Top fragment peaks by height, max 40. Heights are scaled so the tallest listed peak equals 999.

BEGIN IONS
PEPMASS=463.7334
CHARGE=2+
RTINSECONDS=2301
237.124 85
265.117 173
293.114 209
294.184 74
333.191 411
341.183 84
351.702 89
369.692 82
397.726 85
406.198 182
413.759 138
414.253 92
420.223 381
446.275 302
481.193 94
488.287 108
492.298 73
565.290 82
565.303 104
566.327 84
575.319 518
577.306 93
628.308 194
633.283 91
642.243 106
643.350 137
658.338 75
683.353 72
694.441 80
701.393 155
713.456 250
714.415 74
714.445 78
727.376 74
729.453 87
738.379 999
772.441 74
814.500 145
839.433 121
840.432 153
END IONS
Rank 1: STYELWK
Certainty: 99%
Modifications: none
Formula: C44H63N9O13
Theoretical neutral mass: 925.4545 Da
Precursor error: -2.5 ppm
Bond coverage: 5 of 6
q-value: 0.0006
Observed mass: 925.452 Da
Order not shown by the fragments: W6-K7
Peak labels:
  738.379 y5
  575.319 y4
  333.191 y2
  420.223 y6++
  446.275 y3
  293.114 internal-YE
  406.198 internal-YEL
  265.117 internal-TY
  839.433 y6
  481.193 b4
  237.124 internal-TY-CO
  369.692 y5++

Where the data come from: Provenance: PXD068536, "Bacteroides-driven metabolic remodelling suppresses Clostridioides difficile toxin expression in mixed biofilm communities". The sample derives from Phocaeicola dorei CL02T00C15. Sample conditions: strain: CL02T00C15; medium: SAB+ broth. Peptides were generated by digestion with trypsin. Spectra from timsTOF Pro.